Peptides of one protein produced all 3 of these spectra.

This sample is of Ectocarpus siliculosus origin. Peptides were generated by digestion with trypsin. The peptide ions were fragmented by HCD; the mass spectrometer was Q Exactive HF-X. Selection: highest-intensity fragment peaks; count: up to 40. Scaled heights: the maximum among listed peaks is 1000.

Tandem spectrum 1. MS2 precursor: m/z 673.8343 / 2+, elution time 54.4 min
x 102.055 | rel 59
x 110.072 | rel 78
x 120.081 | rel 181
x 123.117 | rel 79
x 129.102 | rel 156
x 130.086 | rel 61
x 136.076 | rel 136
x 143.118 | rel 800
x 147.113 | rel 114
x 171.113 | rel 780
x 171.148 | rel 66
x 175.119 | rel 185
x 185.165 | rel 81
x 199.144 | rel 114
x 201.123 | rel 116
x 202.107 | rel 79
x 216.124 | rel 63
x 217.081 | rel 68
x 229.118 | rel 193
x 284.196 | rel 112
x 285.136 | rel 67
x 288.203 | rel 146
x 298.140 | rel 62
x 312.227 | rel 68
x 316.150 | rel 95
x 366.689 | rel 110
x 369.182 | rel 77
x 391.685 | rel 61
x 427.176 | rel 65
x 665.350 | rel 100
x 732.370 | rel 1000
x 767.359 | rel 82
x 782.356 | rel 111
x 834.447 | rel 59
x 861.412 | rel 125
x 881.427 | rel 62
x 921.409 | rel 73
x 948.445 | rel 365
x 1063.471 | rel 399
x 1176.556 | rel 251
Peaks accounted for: 175.119 = y1, 288.203 = y2, 732.370 = y6, 366.689 = y6^2, 861.412 = y7, 948.445 = y8, 1063.471 = y9, 1176.556 = y10, 171.113 = b2, 284.196 = b3, 143.118 = a2, 201.123 = int. LD-CO, 217.081 = int. SE, 229.118 = int. LD, 298.140 = int. LDS-H2O, 316.150 = int. LDS, 102.055 = imm. E
Interpretation: AVLDSEPSMEIR (near certain)

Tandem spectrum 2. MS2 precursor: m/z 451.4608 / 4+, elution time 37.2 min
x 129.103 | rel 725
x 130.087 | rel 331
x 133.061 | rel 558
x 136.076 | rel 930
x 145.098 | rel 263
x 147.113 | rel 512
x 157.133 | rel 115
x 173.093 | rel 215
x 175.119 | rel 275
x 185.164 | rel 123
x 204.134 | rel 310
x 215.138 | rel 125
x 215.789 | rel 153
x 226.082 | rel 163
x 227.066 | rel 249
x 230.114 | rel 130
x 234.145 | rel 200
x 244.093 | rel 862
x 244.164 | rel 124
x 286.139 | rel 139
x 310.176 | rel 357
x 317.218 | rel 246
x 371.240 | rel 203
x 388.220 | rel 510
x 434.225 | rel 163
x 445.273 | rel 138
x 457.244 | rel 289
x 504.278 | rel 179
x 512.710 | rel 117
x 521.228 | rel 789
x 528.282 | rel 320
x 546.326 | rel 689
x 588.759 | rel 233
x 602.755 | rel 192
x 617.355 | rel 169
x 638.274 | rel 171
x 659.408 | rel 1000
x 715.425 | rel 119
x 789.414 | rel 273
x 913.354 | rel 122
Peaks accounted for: 147.113 = y1, 310.176 = y2, 457.244 = y3, 528.282 = y4, 173.093 = b3^2, 521.228 = b9^2, 602.755 = b10^2, 638.274 = b11^2, 129.103 = y1-H2O, 130.087 = y1-NH3, 512.710 = b9-NH3^2, 136.076 = imm. Y
Interpretation: KSEEVTHDDYAAFYK (near certain)

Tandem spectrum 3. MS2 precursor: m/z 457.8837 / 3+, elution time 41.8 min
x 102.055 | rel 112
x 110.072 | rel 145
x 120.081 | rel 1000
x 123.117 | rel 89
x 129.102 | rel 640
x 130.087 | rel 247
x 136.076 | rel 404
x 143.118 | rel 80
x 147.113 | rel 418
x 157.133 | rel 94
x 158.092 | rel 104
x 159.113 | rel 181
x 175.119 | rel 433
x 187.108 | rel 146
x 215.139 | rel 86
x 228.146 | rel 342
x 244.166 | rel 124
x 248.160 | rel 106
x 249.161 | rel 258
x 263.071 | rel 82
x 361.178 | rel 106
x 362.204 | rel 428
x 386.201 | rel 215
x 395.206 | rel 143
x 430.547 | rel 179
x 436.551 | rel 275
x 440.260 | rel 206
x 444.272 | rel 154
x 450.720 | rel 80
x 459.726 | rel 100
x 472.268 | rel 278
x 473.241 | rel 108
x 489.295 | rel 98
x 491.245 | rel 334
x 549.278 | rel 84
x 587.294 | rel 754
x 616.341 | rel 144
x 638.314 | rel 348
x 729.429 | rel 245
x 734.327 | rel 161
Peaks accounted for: 147.113 = y1, 248.160 = y2, 362.204 = y4, 491.245 = y5, 638.314 = y6, 228.146 = b2, 472.268 = b4, 587.294 = b5, 734.327 = b6, 129.102 = y1-H2O, 130.087 = y1-NH3, 444.272 = a4, 436.551 = prec-CH4SO^3, 263.071 = int. DM[+15.9949], 102.055 = imm. E, 120.081 = imm. F
Interpretation: RAPFDM[+15.9949]FEGGTK (near certain)

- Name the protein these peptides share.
  Heat shock protein 90 (HSP2, D7FJU9).

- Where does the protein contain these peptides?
  AVLDSEPSMEIR (63-74), KSEEVTHDDYAAFYK (281-295), RAPFDMFEGGTK (327-338).

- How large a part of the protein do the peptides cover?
  Coverage = 39/713 residues = 5%.